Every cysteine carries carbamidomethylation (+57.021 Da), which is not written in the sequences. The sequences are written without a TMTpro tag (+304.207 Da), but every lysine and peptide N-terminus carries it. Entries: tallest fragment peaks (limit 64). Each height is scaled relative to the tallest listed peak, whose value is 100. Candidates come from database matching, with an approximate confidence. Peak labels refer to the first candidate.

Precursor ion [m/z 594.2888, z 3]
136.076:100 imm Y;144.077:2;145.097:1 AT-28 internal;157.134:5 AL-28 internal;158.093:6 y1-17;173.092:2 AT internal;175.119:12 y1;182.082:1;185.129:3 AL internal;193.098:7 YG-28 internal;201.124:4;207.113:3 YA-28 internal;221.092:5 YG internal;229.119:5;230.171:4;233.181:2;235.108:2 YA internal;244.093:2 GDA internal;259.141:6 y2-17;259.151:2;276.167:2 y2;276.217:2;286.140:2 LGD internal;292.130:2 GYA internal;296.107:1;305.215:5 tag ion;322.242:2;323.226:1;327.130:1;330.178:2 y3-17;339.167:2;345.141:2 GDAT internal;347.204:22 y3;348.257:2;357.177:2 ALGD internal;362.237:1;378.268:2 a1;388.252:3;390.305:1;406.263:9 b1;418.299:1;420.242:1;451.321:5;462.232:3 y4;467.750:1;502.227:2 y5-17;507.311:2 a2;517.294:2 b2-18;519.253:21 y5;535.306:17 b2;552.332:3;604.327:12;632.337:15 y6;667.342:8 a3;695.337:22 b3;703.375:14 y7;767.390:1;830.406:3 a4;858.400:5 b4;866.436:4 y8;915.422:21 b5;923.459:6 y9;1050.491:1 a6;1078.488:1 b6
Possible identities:
#1 TECYGYALGDATR: very high
Mods: only the fixed ones | Formula: C70[13C]7H118N18[15N]2O26S | Intensity explained: 85% | Backbone bonds with an ion: 12 of 12 | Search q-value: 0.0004 | Neutral mass: 1779.845 Da

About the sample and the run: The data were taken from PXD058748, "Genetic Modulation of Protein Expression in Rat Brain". Organism: Rattus norvegicus. The digesting enzyme was trypsin. MS2 spectra: HCD, acquired on Orbitrap Fusion.